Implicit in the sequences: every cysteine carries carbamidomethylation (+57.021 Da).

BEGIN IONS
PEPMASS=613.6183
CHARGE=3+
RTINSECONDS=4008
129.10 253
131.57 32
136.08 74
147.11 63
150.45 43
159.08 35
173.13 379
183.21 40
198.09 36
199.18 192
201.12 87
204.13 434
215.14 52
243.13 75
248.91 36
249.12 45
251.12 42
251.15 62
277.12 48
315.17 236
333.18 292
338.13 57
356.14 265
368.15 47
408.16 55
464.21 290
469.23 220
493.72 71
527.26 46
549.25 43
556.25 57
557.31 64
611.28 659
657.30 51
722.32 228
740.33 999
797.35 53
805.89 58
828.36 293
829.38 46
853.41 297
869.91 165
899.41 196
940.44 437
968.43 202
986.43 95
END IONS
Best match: MSHISTGGGASLEFMEGK
Conf.: high
Mods: none
Chemical formula: C77H123N21O27S2
Theoretical neutral mass: 1837.8339 Da
Mass error: -0.4 ppm
Intensity explained: 87%
Cleavages seen: 13 of 17
Species: Bacillus subtilis
Stretches of unproven order: M1-H3
Annotated peaks:
129.10 → y1-18
147.11 → y1
159.08 → internal-TG
173.13 → internal-IS-28
201.12 → internal-IS
204.13 → y2
215.14 → internal-LE-28
243.13 → internal-LE
249.12 → internal-EF-28
251.15 → internal-HI
277.12 → internal-EF
315.17 → y3-18
333.18 → y3
338.13 → b3-18
356.14 → b3
408.16 → internal-EFM
464.21 → y4
469.23 → b4
493.72 → b11^2
556.25 → b5
611.28 → y5
657.30 → b6
722.32 → y6-18
740.33 → y6
828.36 → b9
853.41 → y7
899.41 → b10
940.44 → y8
968.43 → b11-18
986.43 → b11

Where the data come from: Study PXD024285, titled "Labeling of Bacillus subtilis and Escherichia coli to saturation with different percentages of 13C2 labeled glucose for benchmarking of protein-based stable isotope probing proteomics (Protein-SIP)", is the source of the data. The study covers Escherichia coli and Bacillus subtilis subsp. subtilis 6051-HGW. Recorded for this sample: strain: ATCC 6051; material: cells; medium: Bacillus minimal medium with glucose; treatment: glucose-2-13C labeling; dose: 0% 13C2 glucose (natural abundance). Digestion: trypsin. Acquisition: HCD on Q Exactive Plus.